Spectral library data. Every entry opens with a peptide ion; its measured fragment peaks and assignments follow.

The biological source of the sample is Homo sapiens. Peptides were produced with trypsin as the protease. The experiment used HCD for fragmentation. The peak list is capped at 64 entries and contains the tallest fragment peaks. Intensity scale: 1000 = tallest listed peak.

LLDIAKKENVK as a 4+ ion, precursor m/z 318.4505
BEGIN PEAKS
m/z 120.081 intensité 19
m/z 129.103 intensité 440 [y1-H2O]
m/z 130.087 intensité 109 [y1-NH3]
m/z 141.103 intensité 22
m/z 147.113 intensité 168 [y1]
m/z 156.102 intensité 23
m/z 157.134 intensité 63 [internal-IA-CO]
m/z 175.120 intensité 20
m/z 183.114 intensité 141
m/z 185.129 intensité 20 [internal-IA]
m/z 197.130 intensité 17
m/z 199.182 intensité 114 [a2]
m/z 200.140 intensité 119 [internal-AK]
m/z 201.124 intensité 806 [internal-LD-CO]
m/z 213.994 intensité 53
m/z 227.176 intensité 43 [b2]
m/z 229.119 intensité 263 [internal-LD]
m/z 232.004 intensité 23
m/z 232.980 intensité 70
m/z 246.182 intensité 40 [y2]
m/z 255.991 intensité 44
m/z 300.158 intensité 20 [internal-DIA]
m/z 300.673 intensité 18 [y5-NH3(2+)]
m/z 309.187 intensité 18 [y5(2+)]
m/z 310.533 intensité 20 [y8(3+)]
m/z 342.205 intensité 47 [b3]
m/z 343.200 intensité 34 [y3-NH3]
m/z 348.875 intensité 82 [y9(3+)]
m/z 360.225 intensité 71 [y3]
m/z 364.721 intensité 67 [y6-NH3(2+)]
m/z 373.233 intensité 183 [y6(2+)]
m/z 386.570 intensité 120 [y10(3+)]
m/z 393.224 intensité 42
m/z 399.746 intensité 63 [y7-H2O(2+)]
m/z 400.242 intensité 40 [y7-NH3(2+)]
m/z 407.506 intensité 13
m/z 408.752 intensité 699 [y7(2+)]
m/z 435.757 intensité 59
m/z 443.262 intensité 16
m/z 456.287 intensité 21 [b8(2+)]
m/z 457.285 intensité 20
m/z 458.761 intensité 17
m/z 465.295 intensité 540 [y8(2+)]
m/z 470.291 intensité 20
m/z 471.259 intensité 68 [y4-H2O]
m/z 489.270 intensité 115 [y4]
m/z 492.296 intensité 14
m/z 513.803 intensité 114 [y9-H2O(2+)]
m/z 514.299 intensité 145 [y9-NH3(2+)]
m/z 522.808 intensité 1000 [y9(2+)]
m/z 582.329 intensité 14
m/z 599.354 intensité 92 [y5-H2O]
m/z 600.347 intensité 44
m/z 617.365 intensité 444 [y5]
m/z 642.396 intensité 17
m/z 653.370 intensité 19
m/z 670.391 intensité 148
m/z 727.455 intensité 16 [y6-H2O]
m/z 745.460 intensité 172 [y6]
m/z 783.474 intensité 15
m/z 798.488 intensité 17 [y7-H2O]
m/z 799.476 intensité 15 [y7-NH3]
m/z 816.498 intensité 279 [y7]
m/z 898.504 intensité 52
END PEAKS
Match confidence: 99%

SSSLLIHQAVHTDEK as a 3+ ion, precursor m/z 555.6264
BEGIN PEAKS
m/z 101.071 intensité 72 [imm. Q]
m/z 102.055 intensité 246 [imm. E]
m/z 106.570 intensité 38
m/z 110.064 intensité 45
m/z 110.071 intensité 1000 [imm. H]
m/z 116.070 intensité 67
m/z 120.081 intensité 138
m/z 129.066 intensité 182
m/z 129.102 intensité 182 [y1-H2O]
m/z 130.086 intensité 53 [y1-NH3]
m/z 133.127 intensité 66
m/z 134.993 intensité 45
m/z 136.076 intensité 340
m/z 137.116 intensité 38
m/z 146.081 intensité 41
m/z 147.076 intensité 272 [a2]
m/z 147.113 intensité 140 [y1]
m/z 157.061 intensité 51 [b2-H2O]
m/z 157.096 intensité 40
m/z 159.091 intensité 39
m/z 159.369 intensité 33
m/z 166.061 intensité 50
m/z 173.128 intensité 212 [internal-SL-CO]
m/z 175.071 intensité 172 [b2]
m/z 175.118 intensité 46
m/z 181.166 intensité 33
m/z 185.126 intensité 58
m/z 199.179 intensité 39
m/z 201.122 intensité 114 [internal-SL]
m/z 211.143 intensité 63
m/z 225.099 intensité 40
m/z 234.122 intensité 38
m/z 240.132 intensité 40
m/z 244.092 intensité 182 [b3-H2O]
m/z 251.149 intensité 133 [internal-IH]
m/z 258.145 intensité 180 [y2-H2O]
m/z 266.124 intensité 48 [internal-HQ]
m/z 270.143 intensité 36
m/z 276.155 intensité 134 [y2]
m/z 301.128 intensité 36
m/z 314.206 intensité 37 [internal-SLL]
m/z 357.176 intensité 41 [b4-H2O]
m/z 436.236 intensité 130
m/z 455.971 intensité 36
m/z 460.254 intensité 33 [b9-H2O(2+)]
m/z 492.228 intensité 51 [y4]
m/z 522.644 intensité 43
m/z 532.759 intensité 236 [y9(2+)]
m/z 539.226 intensité 35
m/z 548.247 intensité 33
m/z 589.296 intensité 131 [y10(2+)]
m/z 629.289 intensité 165 [y5]
m/z 645.842 intensité 72 [y11(2+)]
m/z 672.851 intensité 51
m/z 689.285 intensité 44
m/z 695.862 intensité 48
m/z 702.380 intensité 68 [y12(2+)]
m/z 745.899 intensité 248 [y13(2+)]
m/z 765.314 intensité 38
m/z 799.393 intensité 128 [y7]
m/z 860.462 intensité 41
m/z 910.419 intensité 56 [y8-NH3]
m/z 927.444 intensité 76 [y8]
m/z 1064.516 intensité 67 [y9]
END PEAKS
Match confidence: 99%